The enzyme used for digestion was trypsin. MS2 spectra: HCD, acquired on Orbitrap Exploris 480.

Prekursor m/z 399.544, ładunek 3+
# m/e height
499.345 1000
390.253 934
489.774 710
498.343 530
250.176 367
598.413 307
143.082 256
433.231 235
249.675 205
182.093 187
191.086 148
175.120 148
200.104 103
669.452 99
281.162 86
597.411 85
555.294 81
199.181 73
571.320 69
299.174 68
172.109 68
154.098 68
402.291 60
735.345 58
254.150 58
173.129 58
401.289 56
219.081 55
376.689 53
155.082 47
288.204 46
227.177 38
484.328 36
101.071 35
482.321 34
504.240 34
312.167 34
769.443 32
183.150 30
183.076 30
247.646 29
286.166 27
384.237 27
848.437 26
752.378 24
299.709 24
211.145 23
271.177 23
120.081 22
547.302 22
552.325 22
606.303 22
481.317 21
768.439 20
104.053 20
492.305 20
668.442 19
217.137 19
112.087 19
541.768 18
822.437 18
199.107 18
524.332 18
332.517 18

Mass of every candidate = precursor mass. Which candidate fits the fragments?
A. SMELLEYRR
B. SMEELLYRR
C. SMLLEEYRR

Candidate C. For the b and y ions, the match counts are 6 for A, 5 for B and 9 for C.

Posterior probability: 0.99
Explained peaks: {"imm(M)": 104.053, "imm(R-17)": 112.087, "y1": 175.120, "a2": 191.086, "b2": 219.081, "y3(2+)": 247.646, "y4(2+)": 312.167, "y5(2+)": 376.689, "y6(2+)": 433.231, "y7(2+)": 489.774, "y8(2+)": 555.294, "y4-17": 606.303, "y5-17": 735.345, "y5": 752.378, "y6-17": 848.437}
Further peaks fit a co-eluting peptide: QAVPLLR (2+), giving b2 200.104, y2 288.204, b3 299.174, y3 401.289, y4 498.343, y5 597.411